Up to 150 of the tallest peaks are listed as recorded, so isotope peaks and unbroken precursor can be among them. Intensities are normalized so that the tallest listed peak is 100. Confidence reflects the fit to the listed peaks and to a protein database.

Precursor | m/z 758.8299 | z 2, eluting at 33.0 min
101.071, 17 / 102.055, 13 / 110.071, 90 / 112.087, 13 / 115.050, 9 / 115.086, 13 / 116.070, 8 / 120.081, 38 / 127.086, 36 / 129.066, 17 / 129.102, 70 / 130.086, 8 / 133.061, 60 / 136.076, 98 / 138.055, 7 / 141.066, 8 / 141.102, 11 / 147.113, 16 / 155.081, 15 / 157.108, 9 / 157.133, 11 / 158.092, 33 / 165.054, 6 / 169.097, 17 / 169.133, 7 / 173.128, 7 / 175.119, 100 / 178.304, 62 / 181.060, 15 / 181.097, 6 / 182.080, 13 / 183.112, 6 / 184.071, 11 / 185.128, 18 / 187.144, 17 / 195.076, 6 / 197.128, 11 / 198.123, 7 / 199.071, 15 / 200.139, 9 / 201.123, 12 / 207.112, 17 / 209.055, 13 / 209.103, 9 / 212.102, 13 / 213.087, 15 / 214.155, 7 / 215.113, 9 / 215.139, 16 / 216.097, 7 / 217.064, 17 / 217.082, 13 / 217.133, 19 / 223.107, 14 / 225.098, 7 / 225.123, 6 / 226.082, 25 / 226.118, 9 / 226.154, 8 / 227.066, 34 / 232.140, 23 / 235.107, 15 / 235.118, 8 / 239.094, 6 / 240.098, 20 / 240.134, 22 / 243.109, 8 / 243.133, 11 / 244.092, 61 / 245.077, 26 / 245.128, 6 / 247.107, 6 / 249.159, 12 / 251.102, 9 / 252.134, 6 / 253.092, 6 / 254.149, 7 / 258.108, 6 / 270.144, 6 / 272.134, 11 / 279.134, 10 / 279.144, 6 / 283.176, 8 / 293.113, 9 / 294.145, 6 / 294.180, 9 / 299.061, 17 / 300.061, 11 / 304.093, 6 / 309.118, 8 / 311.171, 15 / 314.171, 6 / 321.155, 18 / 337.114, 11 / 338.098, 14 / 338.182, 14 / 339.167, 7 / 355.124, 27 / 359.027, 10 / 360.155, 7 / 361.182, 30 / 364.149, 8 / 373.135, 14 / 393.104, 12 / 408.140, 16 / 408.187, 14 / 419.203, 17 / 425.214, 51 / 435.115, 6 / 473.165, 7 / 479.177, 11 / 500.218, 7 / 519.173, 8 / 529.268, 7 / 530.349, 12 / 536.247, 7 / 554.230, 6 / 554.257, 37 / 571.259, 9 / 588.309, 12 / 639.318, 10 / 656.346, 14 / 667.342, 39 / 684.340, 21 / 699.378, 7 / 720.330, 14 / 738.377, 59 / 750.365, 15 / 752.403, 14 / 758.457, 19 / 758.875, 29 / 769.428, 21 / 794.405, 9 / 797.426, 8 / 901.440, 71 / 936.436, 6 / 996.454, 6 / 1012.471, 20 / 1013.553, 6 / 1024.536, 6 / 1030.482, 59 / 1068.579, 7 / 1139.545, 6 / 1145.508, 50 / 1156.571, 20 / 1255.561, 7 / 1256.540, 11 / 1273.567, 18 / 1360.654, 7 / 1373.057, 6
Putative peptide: DQQDEYALESYR
Confidence: 99%
Monoisotopic mass: 1515.6478 Da
Mass error: -1.7 ppm
Matched intensity: 39%
Bonds covered: 10 of 11
From protein: acetyl-CoA C-acetyltransferase (O3P69_011092, A0AAW0STC3)
Precursor neutral mass: 1515.645 Da
Explained peaks:
- 101.071: imm Q
- 102.055: imm E
- 112.087: imm R-NH3
- 136.076: imm Y
- 157.108: y1-H2O
- 158.092: y1-NH3
- 175.119: y1
- 216.097: a2
- 226.082: b2-H2O
- 227.066: b2-NH3
- 244.092: b2
- 314.171: int. ALE
- 321.155: y2-NH3
- 338.182: y2
- 355.124: b3-NH3
- 361.182: y6-NH3^2+
- 364.149: int. EYA
- 373.135: int. QDE
- 408.140: int. DEY
- 408.187: y3-NH3
- 425.214: y3
- 479.177: int. DEYA
- 536.247: y4-H2O
- 554.257: y4
- 667.342: y5
- 738.377: y6
- 901.440: y7
- 1012.471: y8-H2O
- 1030.482: y8
- 1145.508: y9
- 1255.561: y10-H2O
- 1256.540: y10-NH3
- 1273.567: y10

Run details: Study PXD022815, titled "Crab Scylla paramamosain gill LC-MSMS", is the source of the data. The sample was taken from Scylla paramamosain. Digest: trypsin. Spectra were recorded on Orbitrap Fusion Lumos using HCD fragmentation.